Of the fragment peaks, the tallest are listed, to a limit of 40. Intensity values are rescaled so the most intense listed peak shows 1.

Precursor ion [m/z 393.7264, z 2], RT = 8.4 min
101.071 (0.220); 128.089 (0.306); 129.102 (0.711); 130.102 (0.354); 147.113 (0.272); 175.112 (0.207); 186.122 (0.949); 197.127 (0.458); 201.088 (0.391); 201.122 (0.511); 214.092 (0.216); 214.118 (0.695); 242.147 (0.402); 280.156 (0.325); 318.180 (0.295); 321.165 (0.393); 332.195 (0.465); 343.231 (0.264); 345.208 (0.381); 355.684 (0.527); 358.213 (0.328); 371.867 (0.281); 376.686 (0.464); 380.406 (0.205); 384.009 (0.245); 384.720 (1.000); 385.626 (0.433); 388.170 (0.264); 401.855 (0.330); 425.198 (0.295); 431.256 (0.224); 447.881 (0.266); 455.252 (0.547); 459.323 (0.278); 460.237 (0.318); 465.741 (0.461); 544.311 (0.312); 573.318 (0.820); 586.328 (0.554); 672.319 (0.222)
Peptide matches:
- QLNVNAK 60%
Precursor neutral mass: 785.438 Da
Labelled peaks: prec-H2O++ at 384.720, y1-H2O at 129.102, b4 at 455.252, y2-NH3 at 201.122, y3 at 332.195, b2 at 242.147, y1 at 147.113, y4 at 431.256, a1 at 101.071

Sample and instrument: The material is from Homo sapiens. Sample details: strain: HepaRG; material: differentiated HepaRG cells. Cleaved with trypsin. Instrument = 6550 iFunnel Q-TOF LC/MS.